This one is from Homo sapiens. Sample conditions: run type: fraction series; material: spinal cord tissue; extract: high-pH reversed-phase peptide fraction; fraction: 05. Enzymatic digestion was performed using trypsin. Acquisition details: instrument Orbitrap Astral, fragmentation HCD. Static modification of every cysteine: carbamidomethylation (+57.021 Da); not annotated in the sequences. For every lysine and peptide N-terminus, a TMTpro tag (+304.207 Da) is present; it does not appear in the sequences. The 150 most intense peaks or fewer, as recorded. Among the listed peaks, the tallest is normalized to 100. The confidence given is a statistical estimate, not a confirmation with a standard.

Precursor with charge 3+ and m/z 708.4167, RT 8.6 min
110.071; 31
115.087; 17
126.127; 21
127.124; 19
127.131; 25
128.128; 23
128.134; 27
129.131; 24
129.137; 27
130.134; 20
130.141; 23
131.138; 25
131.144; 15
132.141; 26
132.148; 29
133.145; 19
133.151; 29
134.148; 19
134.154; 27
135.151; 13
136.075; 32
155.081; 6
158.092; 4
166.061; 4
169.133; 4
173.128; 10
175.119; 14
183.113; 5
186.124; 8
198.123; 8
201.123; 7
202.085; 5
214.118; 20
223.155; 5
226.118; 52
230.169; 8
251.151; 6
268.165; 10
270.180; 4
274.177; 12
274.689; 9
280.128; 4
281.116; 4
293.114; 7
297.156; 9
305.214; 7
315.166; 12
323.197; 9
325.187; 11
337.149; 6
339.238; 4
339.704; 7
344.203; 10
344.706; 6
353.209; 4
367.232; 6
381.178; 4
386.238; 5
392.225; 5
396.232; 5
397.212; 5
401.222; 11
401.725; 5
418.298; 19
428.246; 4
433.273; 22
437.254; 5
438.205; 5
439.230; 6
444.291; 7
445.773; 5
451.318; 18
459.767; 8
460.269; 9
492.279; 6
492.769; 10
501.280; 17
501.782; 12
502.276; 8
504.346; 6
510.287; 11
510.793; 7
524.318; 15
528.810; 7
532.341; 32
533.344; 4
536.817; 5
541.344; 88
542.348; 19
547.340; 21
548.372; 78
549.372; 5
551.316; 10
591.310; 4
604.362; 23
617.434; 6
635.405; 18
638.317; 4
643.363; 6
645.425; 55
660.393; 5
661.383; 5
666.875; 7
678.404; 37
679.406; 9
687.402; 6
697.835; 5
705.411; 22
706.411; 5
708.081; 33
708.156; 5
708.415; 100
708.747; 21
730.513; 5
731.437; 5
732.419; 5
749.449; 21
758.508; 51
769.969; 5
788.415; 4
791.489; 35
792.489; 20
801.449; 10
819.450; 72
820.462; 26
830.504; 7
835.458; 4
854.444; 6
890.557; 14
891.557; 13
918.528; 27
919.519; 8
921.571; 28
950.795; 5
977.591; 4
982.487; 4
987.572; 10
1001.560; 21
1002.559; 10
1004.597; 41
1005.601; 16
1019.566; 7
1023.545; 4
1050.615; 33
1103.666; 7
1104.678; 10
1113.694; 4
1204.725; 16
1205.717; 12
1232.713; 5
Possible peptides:
1. QVLLYEPQVNSPK - 0.99
Modified residues: only the fixed ones | Formula: C85[13C]14H161N19[15N]4O27 | Mass error: -0.0 ppm | Explained intensity: 44% | Cleavages seen: 10 of 12 | From protein: Cullin-5 (CUL5, Q93034) | Organism: Homo sapiens
Labelled peaks:
m/z 126.127: reporter
m/z 127.124: reporter
m/z 127.131: reporter
m/z 128.128: reporter
m/z 128.134: reporter
m/z 129.131: reporter
m/z 129.137: reporter
m/z 130.134: reporter
m/z 130.141: reporter
m/z 131.138: reporter
m/z 131.144: reporter
m/z 132.141: reporter
m/z 132.148: reporter
m/z 133.145: reporter
m/z 133.151: reporter
m/z 134.148: reporter
m/z 134.154: reporter
m/z 135.151: reporter
m/z 136.075: imm(Y)
m/z 274.689: y2^2
m/z 305.214: intact tag
m/z 325.187: internal PQV
m/z 433.273: b1
m/z 439.230: internal PQVN
m/z 451.318: y1
m/z 504.346: a2
m/z 532.341: b2
m/z 533.344: b2 M+1
m/z 548.372: y2
m/z 549.372: y2 M+1
m/z 617.434: a3
m/z 635.405: y3
m/z 645.425: b3
m/z 708.415: precursor^3
m/z 708.747: precursor^3 M+1
m/z 730.513: a4
m/z 731.437: y4-18
m/z 732.419: y4-17
m/z 749.449: y4
m/z 758.508: b4
m/z 830.504: y5-18
m/z 921.571: b5
m/z 1050.615: b6
Another precursor seems to contribute: LEGTNVTVNVLHPGIVR/3 at m/z 708.08, with y1 175.119, y4 444.291, y5 541.344, b2 547.340, b3 604.362, y6 678.404, b4 705.411, y7 791.489, b5 819.450, y8 890.557, y9 1004.597, b7 1019.566, y10 1103.666